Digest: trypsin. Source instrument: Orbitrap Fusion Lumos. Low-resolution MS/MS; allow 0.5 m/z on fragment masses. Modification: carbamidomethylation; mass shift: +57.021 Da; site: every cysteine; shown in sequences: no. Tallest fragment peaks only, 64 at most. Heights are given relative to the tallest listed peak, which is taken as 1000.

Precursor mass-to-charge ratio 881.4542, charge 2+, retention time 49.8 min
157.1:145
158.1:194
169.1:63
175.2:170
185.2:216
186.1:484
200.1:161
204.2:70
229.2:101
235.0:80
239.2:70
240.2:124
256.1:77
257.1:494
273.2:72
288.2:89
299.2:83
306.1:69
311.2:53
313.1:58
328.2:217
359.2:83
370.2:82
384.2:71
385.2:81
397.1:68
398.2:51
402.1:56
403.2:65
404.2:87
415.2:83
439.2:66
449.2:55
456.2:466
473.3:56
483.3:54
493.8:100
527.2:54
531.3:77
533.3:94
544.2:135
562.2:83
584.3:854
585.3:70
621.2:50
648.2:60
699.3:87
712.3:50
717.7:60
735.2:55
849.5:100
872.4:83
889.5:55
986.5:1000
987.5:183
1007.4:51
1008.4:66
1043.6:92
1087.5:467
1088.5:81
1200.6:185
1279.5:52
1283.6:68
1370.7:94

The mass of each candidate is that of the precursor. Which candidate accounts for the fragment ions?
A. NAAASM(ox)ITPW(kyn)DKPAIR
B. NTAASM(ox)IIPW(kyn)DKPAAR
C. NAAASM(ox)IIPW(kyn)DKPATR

Select A (NAAASM(ox)ITPW(kyn)DKPAIR). How many b and y ions does each candidate match? 18 for A, 1 for B and 10 for C.

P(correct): 90%
Peaks accounted for: 157.1: y1-H2O; 158.1: a2 or y1-NH3; 169.1: b2-NH3; 175.2: y1; 186.1: b2; 229.2: a3; 240.2: b3-NH3; 257.1: b3; 288.2: y2; 311.2: b4-NH3; 328.2: b4; 359.2: y3; 397.1: b5-H2O; 415.2: b5; 439.2: y4-NH3; 456.2: y4; 493.8: y8++; 544.2: b6-H2O; 562.2: b6; 584.3: y5; 585.3: y5 isotope; 699.3: y6; 872.4: precursor-H2O++; 889.5: y7; 986.5: y8; 987.5: y8 isotope; 1087.5: y9; 1088.5: y9 isotope; 1200.6: y10